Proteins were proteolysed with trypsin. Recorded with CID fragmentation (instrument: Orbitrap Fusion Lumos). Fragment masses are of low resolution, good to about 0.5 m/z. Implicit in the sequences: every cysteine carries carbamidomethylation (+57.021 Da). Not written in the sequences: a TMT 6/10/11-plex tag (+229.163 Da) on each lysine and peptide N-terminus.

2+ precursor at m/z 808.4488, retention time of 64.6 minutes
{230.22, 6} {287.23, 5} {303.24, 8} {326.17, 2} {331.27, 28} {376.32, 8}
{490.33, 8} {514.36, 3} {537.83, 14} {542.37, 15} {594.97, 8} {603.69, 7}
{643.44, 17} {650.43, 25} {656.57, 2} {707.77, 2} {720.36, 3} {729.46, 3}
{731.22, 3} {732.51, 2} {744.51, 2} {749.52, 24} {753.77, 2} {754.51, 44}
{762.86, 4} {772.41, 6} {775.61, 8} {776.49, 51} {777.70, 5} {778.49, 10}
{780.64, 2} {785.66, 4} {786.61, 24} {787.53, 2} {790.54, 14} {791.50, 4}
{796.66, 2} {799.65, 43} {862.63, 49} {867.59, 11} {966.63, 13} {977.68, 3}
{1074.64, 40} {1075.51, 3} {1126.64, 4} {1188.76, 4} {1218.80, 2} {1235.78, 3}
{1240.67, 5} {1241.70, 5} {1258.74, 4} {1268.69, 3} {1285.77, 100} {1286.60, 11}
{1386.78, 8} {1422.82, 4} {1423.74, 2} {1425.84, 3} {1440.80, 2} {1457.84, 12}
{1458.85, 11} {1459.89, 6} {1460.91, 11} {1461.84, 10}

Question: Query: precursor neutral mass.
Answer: 1614.883 Da, where the mass equals 2 times (m/z − 1.00728).

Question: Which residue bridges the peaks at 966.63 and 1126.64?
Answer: The match is cysteine (C) with carbamidomethylation: gap 160.01, residue mass 160.03.

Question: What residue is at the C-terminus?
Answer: K, lysine.

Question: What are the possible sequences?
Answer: TPNPDIVCNK
Reliability: confident
Lower-ranked matches: none

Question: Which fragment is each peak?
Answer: 303.24 (a1) | 331.27 (b1) | 376.32 (y1) | 490.33 (y2) | 514.36 (a3) | 537.83 (y7++) | 542.37 (b3) | 594.97 (y8++) | 643.44 (y9++) | 650.43 (y3) | 732.51 (y4-NH3) | 749.52 (y4) | 754.51 (b5) | 799.65 (p-H2O++) | 862.63 (y5) | 867.59 (b6) | 966.63 (b7) | 977.68 (y6) | 1074.64 (y7) | 1075.51 (y7 13C) | 1126.64 (b8) | 1188.76 (y8) | 1240.67 (b9) | 1241.70 (b9 13C) | 1268.69 (y9-NH3) | 1285.77 (y9) | 1286.60 (y9 13C)

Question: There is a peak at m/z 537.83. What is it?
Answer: m/z 537.83 is y7++: the last 7 residues (PDIVCNK), charge 2+.